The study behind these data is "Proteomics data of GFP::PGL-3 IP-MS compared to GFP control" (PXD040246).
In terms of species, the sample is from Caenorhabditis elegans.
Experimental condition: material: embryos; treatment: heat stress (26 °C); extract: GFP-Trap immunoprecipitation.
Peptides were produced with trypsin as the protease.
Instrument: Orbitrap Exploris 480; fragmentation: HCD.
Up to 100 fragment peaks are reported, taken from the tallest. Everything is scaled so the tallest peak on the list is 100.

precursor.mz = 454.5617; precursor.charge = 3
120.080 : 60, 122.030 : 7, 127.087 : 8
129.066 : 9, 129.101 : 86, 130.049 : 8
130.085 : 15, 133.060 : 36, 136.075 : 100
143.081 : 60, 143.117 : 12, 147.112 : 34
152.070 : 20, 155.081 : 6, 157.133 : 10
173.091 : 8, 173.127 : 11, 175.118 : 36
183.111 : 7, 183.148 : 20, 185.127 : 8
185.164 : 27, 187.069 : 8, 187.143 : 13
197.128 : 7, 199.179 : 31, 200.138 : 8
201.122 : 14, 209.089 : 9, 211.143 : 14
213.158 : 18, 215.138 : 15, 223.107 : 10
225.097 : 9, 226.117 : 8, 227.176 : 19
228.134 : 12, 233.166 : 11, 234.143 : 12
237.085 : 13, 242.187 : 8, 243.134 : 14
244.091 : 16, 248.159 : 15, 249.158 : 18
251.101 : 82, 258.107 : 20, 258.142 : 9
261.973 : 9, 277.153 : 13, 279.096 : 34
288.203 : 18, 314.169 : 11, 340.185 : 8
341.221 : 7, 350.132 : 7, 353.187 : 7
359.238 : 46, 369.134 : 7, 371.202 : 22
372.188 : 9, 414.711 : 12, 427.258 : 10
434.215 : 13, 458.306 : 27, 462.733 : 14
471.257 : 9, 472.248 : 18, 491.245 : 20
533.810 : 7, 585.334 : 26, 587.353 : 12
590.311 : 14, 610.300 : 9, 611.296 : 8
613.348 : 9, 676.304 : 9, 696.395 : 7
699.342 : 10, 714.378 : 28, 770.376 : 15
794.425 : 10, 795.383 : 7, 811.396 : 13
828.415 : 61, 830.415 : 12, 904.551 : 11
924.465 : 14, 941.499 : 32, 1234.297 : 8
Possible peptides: {"AADYLNELTHSK": "99%"}
Modifications: none
Elemental formula: C59H92N16O21
Error: +0.7 ppm
Cleavages seen: 10 of 11
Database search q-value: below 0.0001
Precursor neutral mass: 1360.663 Da
Identified fragments: 147.11 = y1 | 234.14 = y2 | 371.20 = y3 | 472.25 = y4 | 585.33 = y5 | 714.38 = y6 | 828.42 = y7 | 414.71 = y7²⁺ | 941.50 = y8 | 471.26 = y8²⁺ | 610.30 = y10²⁺ | 143.08 = b2 | 258.11 = b3 | 129.10 = y1-H2O | 130.09 = y1-NH3 | 353.19 = y3-H2O | 811.40 = y7-NH3 | 924.47 = y8-NH3 | 350.13 = internal ADY | 136.08 = imm. Y